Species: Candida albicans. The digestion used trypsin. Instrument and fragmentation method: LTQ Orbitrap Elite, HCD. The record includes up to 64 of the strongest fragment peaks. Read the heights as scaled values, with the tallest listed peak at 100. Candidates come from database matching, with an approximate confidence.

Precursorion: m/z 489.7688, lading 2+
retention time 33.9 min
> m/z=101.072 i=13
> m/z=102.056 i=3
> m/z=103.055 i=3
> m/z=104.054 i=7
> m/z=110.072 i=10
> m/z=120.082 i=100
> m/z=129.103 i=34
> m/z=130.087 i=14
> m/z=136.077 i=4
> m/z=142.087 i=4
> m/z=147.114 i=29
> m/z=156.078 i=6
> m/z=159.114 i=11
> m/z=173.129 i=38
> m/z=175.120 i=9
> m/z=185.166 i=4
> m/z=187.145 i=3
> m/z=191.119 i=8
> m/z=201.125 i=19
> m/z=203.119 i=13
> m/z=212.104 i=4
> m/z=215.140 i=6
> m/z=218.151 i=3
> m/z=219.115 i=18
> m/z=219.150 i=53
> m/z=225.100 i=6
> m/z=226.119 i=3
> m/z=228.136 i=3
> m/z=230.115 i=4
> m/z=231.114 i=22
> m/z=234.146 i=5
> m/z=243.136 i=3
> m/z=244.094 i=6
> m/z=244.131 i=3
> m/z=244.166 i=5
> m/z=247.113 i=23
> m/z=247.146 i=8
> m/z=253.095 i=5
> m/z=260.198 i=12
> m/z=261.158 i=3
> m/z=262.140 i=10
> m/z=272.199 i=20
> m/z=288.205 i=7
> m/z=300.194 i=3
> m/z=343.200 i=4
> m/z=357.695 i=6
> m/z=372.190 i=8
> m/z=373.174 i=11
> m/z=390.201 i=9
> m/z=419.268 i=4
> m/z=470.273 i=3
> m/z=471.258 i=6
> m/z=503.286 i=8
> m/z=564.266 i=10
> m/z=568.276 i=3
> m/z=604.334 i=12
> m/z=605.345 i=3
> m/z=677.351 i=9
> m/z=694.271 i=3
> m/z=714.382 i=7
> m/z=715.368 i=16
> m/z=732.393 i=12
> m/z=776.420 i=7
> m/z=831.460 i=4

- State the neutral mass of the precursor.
  977.523 Da, obtained as 2 × (m/z − 1.00728).

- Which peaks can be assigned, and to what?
  y1 147.114 | y2 262.140 | y3 390.201 | y4 503.286 | y5 604.334 | y6 732.393 | y7 831.460 | b2 247.146 | y1-H2O 129.103 | y1-NH3 130.087 | y2-H2O 244.131 | y3-H2O 372.190 | y3-NH3 373.174 | y6-H2O 714.382 | y6-NH3 715.368 | y6-H2O++ 357.695 | a2 219.150 | TL-CO internal 187.145 | QT-H2O internal 212.104 | TL internal 215.140 | VQ internal 228.136 | QT internal 230.115 | QD internal 244.094 | QTL internal 343.200 | QTLQ internal 471.258 | Q immonium 101.072 | F immonium 120.082

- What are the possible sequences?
  FVQTLQDK - 0.99

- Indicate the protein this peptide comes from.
  Protein FMP32, mitochondrial (CAALFM_C102500WA, Q5AIB4), residues 37 to 44.

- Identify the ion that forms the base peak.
  Assignment for m/z 120.082: F immonium, i.e. the immonium ion of phenylalanine.

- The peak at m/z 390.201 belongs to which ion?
  m/z 390.201 is identified as y3, representing the last 3 residues (QDK), charge 1+.